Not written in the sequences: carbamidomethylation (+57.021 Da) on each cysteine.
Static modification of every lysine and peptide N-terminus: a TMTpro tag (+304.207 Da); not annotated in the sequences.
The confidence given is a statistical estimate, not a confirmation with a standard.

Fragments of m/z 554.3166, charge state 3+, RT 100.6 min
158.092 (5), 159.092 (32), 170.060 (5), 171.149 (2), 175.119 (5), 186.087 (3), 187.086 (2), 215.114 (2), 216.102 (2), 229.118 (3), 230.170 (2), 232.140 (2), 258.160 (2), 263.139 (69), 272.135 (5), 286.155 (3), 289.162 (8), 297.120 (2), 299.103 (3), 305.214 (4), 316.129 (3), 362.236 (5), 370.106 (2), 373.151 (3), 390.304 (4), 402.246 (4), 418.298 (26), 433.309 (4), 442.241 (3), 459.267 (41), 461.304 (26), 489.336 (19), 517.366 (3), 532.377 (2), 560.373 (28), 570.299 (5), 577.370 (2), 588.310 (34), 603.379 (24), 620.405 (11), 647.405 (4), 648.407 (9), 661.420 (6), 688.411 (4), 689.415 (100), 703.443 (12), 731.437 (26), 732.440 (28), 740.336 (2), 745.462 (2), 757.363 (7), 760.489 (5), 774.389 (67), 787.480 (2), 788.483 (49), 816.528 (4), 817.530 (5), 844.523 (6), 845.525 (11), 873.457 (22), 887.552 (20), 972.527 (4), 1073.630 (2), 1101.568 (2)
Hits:
  GVVEVVWEGLGGR - very high
PTMs: only the fixed ones | Backbone bonds with an ion: 12 of 12 | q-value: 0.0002 | Stretches of unproven order: none
Fragment assignments:
689.415: b4
774.389: y7
788.483: b5
459.267: y5
588.310: y6
159.092: imm. W
560.373: b3
461.304: b2
873.457: y8
887.552: b6
289.162: y3
757.363: y7-NH3
661.420: a4
272.135: y3-NH3
570.299: y6-H2O
175.119: y1
760.489: a5
362.236: b1
158.092: y1-NH3
972.527: y9
402.246: y4
433.309: a2
305.214: cleaved tag
442.241: y5-NH3
373.151: int. WEG
229.118: int. VE
286.155: int. VW
316.129: int. WE
258.160: int. VW-CO
532.377: a3
232.140: y2
1101.568: y10
215.114: y2-NH3
1073.630: b7

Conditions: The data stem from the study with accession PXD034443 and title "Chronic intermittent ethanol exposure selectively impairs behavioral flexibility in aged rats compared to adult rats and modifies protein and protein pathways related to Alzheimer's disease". Sampled organism(s): Rattus norvegicus. Recorded for this sample: material: hippocampus; time: young adult (8 weeks old at start); tmt mix: ethanol gavage and water gavage rats; fraction: 9. Cleaved with trypsin. Source instrument: Q Exactive HF.